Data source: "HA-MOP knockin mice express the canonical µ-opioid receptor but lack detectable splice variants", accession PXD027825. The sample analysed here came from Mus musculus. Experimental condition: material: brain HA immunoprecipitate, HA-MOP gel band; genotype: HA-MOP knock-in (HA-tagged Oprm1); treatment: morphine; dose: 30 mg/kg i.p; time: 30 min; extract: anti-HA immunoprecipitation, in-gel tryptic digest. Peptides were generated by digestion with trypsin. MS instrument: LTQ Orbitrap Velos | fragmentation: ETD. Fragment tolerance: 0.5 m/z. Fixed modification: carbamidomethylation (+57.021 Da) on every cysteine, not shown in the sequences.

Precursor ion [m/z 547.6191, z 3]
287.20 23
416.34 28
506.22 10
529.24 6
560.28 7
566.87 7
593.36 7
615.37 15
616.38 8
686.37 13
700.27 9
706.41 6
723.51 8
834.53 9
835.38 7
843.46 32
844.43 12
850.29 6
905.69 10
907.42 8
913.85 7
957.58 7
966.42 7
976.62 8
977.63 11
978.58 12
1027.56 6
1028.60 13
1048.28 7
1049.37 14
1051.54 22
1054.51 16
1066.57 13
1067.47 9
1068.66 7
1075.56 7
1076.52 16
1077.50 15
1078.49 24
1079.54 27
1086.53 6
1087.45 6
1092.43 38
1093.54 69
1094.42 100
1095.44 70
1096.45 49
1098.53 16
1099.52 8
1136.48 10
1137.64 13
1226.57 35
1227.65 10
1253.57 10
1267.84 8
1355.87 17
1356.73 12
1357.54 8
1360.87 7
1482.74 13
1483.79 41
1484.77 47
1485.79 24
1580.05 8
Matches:
  LIM[Oxidation]DSLHIAAQEQR (firm, 99%)
Mods: oxidation on M3
Formula: C69H117N21O23S
Intensity explained: 26%
Taxon: Mus musculus
Neutral mass: 1639.835 Da
Residues the ladder does not order: M3-D4
Marked peaks:
287.20 23 z2
416.34 28 z3
506.22 10 c4
529.24 6 ?
560.28 7 ?
566.87 7 ?
593.36 7 c5
615.37 15 z5
616.38 8 ?
686.37 13 z6
700.27 9 z12²⁺
706.41 6 c6
723.51 8 ?
834.53 9 ?
835.38 7 ?
843.46 32 c7
844.43 12 ?
850.29 6 ?
905.69 10 ?
907.42 8 ?
913.85 7 ?
957.58 7 ?
966.42 7 ?
976.62 8 ?
977.63 11 ?
978.58 12 ?
1027.56 6 c9
1028.60 13 ?
1048.28 7 ?
1049.37 14 z9
1051.54 22 ?
1054.51 16 ?
1066.57 13 ?
1067.47 9 ?
1068.66 7 ?
1075.56 7 ?
1076.52 16 ?
1077.50 15 ?
1078.49 24 ?
1079.54 27 ?
1086.53 6 ?
1087.45 6 ?
1092.43 38 ?
1093.54 69 ?
1094.42 100 ?
1095.44 70 ?
1096.45 49 ?
1098.53 16 c10
1099.52 8 ?
1136.48 10 z10
1137.64 13 ?
1226.57 35 c11
1227.65 10 ?
1253.57 10 ?
1267.84 8 ?
1355.87 17 c12
1356.73 12 ?
1357.54 8 ?
1360.87 7 ?
1482.74 13 ?
1483.79 41 c13
1484.77 47 ?
1485.79 24 ?
1580.05 8 ?